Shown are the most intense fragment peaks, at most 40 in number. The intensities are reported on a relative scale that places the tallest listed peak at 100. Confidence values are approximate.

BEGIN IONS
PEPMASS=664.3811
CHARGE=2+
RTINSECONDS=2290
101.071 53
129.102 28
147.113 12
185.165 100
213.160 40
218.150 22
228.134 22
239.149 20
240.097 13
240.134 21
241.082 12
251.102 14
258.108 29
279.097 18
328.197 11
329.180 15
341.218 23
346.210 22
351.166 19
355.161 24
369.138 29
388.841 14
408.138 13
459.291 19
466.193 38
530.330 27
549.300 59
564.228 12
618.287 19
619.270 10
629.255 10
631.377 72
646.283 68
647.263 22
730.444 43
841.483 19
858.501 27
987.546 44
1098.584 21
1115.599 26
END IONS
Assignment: IVQEQVTALQAK, 99%
Modified residues: none; Chemical formula: C58H102N16O19; Precursor mass error: -2.3 ppm; Share of listed intensity explained: 67%; Bond coverage: 10 of 11; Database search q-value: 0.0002; Precursor neutral mass: 1326.748 Da
Matched peaks:
185.165: a2
631.377: y6
549.300: y10-H2O++
101.071: immonium Q
987.546: y9
730.444: y7
213.160: b2
258.108: internal QE
129.102: y1-H2O
530.330: y5
858.501: y8
1115.599: y10
341.218: b3
228.134: internal VQ
346.210: y3
218.150: y2
1098.584: y10-NH3
459.291: y4
841.483: y8-NH3
329.180: y3-NH3
240.097: internal QE-H2O
147.113: y1
328.197: y3-H2O

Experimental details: The sample was sourced from Xenopus laevis. The study asks which phosphatase dephosphorylates Arpp19 at serine 109 to release Xenopus oocytes from prophase arrest in response to progesterone, and identifies PP2A-B55δ. Proteomic analysis by LC-MS/MS was used in support of this work. Digestion enzyme: trypsin. Spectrometer: Q Exactive Plus.